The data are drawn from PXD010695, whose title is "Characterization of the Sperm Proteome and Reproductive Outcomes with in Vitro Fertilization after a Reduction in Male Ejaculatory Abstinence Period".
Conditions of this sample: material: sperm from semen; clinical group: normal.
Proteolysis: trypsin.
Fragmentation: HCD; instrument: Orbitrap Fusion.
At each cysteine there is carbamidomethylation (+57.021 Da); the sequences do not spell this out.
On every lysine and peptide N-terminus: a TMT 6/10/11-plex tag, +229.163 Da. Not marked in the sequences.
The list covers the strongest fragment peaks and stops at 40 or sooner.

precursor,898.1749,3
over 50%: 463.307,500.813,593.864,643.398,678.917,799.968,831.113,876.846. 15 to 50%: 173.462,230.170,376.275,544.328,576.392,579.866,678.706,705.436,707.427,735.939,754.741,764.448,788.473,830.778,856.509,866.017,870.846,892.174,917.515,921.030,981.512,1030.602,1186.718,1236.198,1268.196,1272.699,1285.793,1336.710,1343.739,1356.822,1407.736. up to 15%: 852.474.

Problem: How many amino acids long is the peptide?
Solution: 20 residues long.

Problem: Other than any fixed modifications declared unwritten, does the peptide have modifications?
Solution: Yes. On the peptide: oxidation on M16.

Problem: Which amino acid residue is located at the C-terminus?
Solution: Lysine [K].

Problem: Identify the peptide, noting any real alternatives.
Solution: AIKNDSVVAGGGAIEM[+15.9949]ELSK (near certain, 99%)

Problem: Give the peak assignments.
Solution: 230.170 whole tag | 376.275 y1 | 463.307 y2 | 500.813 b5++ | 544.328 b6++ | 576.392 y3 | 593.864 b7++ | 643.398 b8++ | 678.917 b9++ | 705.436 y4 | 707.427 b10++ | 735.939 b11++ | 764.448 b12++ | 788.473 y5-CH4SO | 799.968 b13++ | 852.474 y5 | 856.509 b14++ | 876.846 prec-CH4SO+++ | 892.174 prec-H2O+++ | 917.515 y6-CH4SO | 921.030 b15++ | 981.512 y6 | 1030.602 y7-CH4SO | 1186.718 b7 | 1272.699 y11-CH4SO | 1285.793 b8 | 1336.710 y11 | 1343.739 y12-CH4SO | 1356.822 b9 | 1407.736 y12

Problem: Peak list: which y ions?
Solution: y1, y2, y3, y4, y5, y6, y11 and y12.

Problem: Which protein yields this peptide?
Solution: T-complex protein 1 subunit eta (CCT7, Q99832), residues 399 to 418.

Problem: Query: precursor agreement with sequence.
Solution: theoretical_mz=898.1768; error=-2.1 ppm.

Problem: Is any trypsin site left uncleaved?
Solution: Missed after K3; count 1.